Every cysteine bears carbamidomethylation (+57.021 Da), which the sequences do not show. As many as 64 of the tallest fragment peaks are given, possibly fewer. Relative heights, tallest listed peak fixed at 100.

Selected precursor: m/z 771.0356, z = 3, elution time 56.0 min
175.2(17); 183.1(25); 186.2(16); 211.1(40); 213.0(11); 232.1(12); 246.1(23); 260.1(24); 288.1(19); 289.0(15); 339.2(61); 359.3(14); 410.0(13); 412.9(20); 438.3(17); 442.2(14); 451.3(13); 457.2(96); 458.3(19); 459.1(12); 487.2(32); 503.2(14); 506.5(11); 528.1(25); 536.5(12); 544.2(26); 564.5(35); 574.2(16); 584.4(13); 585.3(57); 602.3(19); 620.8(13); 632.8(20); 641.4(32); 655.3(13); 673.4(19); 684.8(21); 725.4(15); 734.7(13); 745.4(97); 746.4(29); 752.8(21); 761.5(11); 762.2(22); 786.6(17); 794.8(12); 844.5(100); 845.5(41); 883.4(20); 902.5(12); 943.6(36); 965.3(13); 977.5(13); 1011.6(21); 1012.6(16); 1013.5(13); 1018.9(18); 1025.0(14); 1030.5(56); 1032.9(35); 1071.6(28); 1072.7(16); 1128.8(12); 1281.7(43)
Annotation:
175.2 → y(1) +R
246.1 → y(2) +A
457.2 → y(4) +PN
585.3 → y(6) +GA
745.4 → y(7) +C
844.5 → y(8) +V
943.6 → y(9) +V
1071.6 → y(10) +Q
536.5 → y(10)^2
1281.7 → y(12) +PL
641.4 → y(12)^2
260.1 → b(2) +VC
487.2 → b(4) +QV
602.3 → b(5) +D
673.4 → b(6) +A
902.5 → b(9) +GDG
1030.5 → b(10) +Q
564.5 → b(11)^2 +P
620.8 → b(12)^2 +L
684.8 → b(13)^2 +Q
655.3 → b(6)-H2O
883.4 → b(17)-H2O^2
232.1 → a(2)
584.4 → b(5)-H2O or y(11)-NH3^2
458.3 → y(4) isotope
746.4 → y(7) isotope
845.5 → y(8) isotope
1072.7 → y(10) isotope
Peptide call: VCQVDAGDGQPLQVVCGAPNAR [99%]
Modified residues: only the fixed ones | Elemental formula: C94H155N31O33S2 | Theoretical neutral mass: 2310.0845 Da | Matched intensity: 58% | Cleavages seen: 15 of 21 | Observed mass: 2310.085 Da

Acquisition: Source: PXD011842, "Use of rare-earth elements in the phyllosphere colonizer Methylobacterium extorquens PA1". The sample under study is from Methylorubrum extorquens PA1. The sample: strain: PA1; material: bacterial cells. Enzyme: trypsin. Fragmentation by HCD; spectra measured on Orbitrap Fusion. Fragment m/z values are accurate only to about 0.5.